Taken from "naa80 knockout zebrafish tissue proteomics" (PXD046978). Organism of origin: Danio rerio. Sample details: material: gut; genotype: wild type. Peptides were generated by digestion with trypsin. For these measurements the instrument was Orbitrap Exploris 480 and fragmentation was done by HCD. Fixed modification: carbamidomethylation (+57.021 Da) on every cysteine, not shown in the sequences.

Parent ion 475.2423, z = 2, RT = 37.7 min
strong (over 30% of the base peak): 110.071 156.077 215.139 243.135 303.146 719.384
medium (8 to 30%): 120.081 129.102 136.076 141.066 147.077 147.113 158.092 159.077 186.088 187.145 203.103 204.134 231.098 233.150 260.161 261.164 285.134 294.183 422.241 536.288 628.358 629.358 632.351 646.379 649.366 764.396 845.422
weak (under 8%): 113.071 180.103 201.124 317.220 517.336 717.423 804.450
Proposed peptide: NADLNGAFK
ID confidence: almost certain
Share of listed intensity explained: 23%; Bonds covered: 6 of 8; Neutral mass: 948.470 Da; Specificity: one end was not made by the enzyme; Order not fixed by the main ion series: N1-A2, G6-A7
What each peak is:
mz,ion
120.08,imm F
129.10,y1-H2O
764.40,y7
158.09,a2
147.11,y1
632.35,y6-NH3
649.37,y6
186.09,b2
536.29,y5
294.18,y2
422.24,y4